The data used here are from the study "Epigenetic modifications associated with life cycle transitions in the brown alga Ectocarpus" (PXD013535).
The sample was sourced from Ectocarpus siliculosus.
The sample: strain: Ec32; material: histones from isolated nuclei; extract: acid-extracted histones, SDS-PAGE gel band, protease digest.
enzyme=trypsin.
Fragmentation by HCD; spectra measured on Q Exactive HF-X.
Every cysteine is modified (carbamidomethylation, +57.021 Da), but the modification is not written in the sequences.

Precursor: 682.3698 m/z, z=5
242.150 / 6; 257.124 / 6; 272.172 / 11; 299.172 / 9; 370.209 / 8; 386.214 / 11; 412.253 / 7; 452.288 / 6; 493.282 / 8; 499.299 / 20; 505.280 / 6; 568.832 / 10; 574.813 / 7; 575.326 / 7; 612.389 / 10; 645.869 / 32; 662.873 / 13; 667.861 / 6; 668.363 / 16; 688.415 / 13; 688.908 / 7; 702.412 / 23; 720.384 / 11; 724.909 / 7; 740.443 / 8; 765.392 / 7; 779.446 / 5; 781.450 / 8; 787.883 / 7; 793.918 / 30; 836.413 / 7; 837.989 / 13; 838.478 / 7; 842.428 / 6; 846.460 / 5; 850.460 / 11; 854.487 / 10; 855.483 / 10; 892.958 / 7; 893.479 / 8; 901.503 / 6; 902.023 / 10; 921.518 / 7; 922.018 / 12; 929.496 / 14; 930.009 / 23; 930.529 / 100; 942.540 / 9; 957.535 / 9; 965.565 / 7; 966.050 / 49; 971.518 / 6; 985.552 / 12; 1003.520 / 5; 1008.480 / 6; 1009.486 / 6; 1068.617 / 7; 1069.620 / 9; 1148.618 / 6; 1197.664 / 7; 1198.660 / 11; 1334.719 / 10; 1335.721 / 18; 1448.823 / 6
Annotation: 505.280 (y9-NH3++) | 568.832 (b10++) | 645.869 (b12++) | 662.873 (y12++) | 702.412 (b13++) | 720.384 (y13++) | 793.918 (y14++) | 850.460 (y15++) | 929.496 (y17++)
Top candidate: RRQPLSVELGPGIM[+15.9949]GTIFDGIQRPLEDIAGR (0.90)
Modifications: oxidation on M14
Elemental formula: C148H247N45O45S
Theoretical neutral mass: 3406.8143 Da
Mass error: -0.5 ppm
Explained intensity: 20%
Neutral mass: 3406.813 Da
Stretches of unproven order: R1-G10, P11-G12, G15-T16, G20-R31
Probably mixed in: LAGGAILIHETLNQIINPR, 3+, precursor 681.73. Ions: 242.150 (b3) | 272.172 (y2) | 299.172 (b4) | 370.209 (b5) | 386.214 (y3) | 499.299 (y4) | 740.443 (y6) | 854.487 (y7) | 1068.617 (y9) | 1197.664 (y10) | 1334.719 (y11)